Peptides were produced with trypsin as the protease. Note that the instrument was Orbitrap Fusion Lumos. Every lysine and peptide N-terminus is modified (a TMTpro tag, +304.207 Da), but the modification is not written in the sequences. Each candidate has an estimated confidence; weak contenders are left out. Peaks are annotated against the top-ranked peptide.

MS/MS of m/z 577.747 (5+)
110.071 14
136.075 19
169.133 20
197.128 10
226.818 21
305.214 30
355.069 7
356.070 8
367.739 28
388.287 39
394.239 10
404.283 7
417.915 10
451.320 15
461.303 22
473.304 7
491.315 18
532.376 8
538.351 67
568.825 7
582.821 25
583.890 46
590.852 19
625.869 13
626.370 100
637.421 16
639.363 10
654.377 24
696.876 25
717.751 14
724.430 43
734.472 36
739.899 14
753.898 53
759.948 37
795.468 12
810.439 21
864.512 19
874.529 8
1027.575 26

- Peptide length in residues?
  17 residues in total.

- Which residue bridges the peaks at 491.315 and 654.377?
  The separation is 163.062, consistent with tyrosine (Y) at residue mass 163.063.

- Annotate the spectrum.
  y1+ = 451.32; y2+ = 538.35; y3+ = 637.42; y4+ = 734.47; y4++ = 367.74; y5++ = 583.89; b1+ = 404.28; b2+ = 491.32; b3+ = 654.38; b5+ = 864.51; b6+ = 1027.58; b7++ = 582.82; b8++ = 639.36; b9++ = 696.88; b10++ = 753.90; b11++ = 810.44; b13+++ = 717.75; b2-H2O+ = 473.30; int(PV-CO) = 169.13; int(PV) = 197.13; int(VK) = 532.38; H immonium = 110.07; Y immonium = 136.08; intact tag = 305.21

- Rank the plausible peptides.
  VSYPIYHIDNIVKPVSK
Match confidence: 0.99
Also possible: none found

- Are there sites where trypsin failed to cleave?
  No.

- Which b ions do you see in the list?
  b1, b2, b3, b5, b6, b7, b8, b9, b10, b11 and b13.

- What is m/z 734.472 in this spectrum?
  The m/z 734.472 peak is y4+, meaning the last 4 residues (PVSK), charge 1+.

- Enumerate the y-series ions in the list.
  y1, y2, y3, y4 and y5.